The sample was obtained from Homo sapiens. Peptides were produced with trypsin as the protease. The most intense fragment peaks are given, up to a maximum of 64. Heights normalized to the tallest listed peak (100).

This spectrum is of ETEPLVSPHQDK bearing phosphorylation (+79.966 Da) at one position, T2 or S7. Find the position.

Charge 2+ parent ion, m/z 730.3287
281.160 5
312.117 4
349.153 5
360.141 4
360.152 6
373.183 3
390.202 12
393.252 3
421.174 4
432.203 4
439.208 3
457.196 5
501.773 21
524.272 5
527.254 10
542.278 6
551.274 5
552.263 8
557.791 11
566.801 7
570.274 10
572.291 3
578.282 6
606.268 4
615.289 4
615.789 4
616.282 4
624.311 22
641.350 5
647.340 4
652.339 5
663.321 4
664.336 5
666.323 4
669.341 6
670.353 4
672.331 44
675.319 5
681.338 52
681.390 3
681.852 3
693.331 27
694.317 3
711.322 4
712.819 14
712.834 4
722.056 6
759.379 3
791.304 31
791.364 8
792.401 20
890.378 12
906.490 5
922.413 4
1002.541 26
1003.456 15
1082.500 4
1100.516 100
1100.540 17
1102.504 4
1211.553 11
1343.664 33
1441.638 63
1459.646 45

Ion(s) y6 at 791.304, y8 at 1003.456 and y9 at 1100.516: match for S7, no match for T2. The modification lies on S7, hence ETEPLVS[+79.9663]PHQDK.

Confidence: 99%
Ions assigned:
| m/z | ion |
|---|---|
| 360.141 | b3 |
| 390.202 | y3 |
| 457.196 | b4 |
| 501.773 | y9-98^2 |
| 527.254 | y4 |
| 542.278 | a5 |
| 552.263 | b5-18 |
| 570.274 | b5 |
| 606.268 | y10-18^2 |
| 615.289 | y10^2 |
| 615.789 | y10^2 13C |
| 624.311 | y5 |
| 641.350 | a6 |
| 669.341 | b6 |
| 681.338 | parent-98^2 |
| 693.331 | y6-98 |
| 711.322 | int. PLVS[+79.9663]PH |
| 791.304 | y6 |
| 792.401 | y7-98 |
| 890.378 | y7 |
| 1002.541 | y9-98 |
| 1003.456 | y8 |
| 1082.500 | y9-18 |
| 1100.516 | y9 |
| 1100.540 | b10-98 |
| 1211.553 | y10-18 |
| 1459.646 | parent |